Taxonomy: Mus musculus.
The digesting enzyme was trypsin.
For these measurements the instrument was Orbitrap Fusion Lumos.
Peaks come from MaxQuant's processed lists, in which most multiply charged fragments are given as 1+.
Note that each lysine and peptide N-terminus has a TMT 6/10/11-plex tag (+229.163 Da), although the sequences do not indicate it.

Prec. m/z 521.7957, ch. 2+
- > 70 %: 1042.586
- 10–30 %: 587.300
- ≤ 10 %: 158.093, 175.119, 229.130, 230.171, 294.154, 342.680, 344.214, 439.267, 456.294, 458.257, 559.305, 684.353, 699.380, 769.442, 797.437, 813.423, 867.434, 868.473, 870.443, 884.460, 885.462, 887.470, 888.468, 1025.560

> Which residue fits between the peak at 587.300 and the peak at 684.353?
Taking the difference yields 97.053, in agreement with proline (P), residue mass 97.053.

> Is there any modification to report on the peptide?
No modification to report.

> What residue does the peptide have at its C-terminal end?
Arginine (R)

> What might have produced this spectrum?
NNEPIAR, probability 99%

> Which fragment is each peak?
{"y1-NH3": 158.09, "y1": 175.12, "y2-NH3": 229.13, "whole tag": 230.17, "b1": 344.21, "y4-NH3": 439.27, "y4": 456.29, "b2": 458.26, "a3": 559.31, "b3": 587.30, "b4": 684.35, "y6": 699.38, "a5": 769.44, "b5": 797.44, "b6": 868.47, "precursor": 1042.59}

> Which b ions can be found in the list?
b1, b2, b3, b4, b5 and b6.

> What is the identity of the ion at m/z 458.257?
mz=458.257; ion=b2; description=the first 2 residues (NN), charge 1+

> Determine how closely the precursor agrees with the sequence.
The error is -0.1 ppm, given a calculated m/z of 521.7958.

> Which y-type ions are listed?
y1, y4 and y6.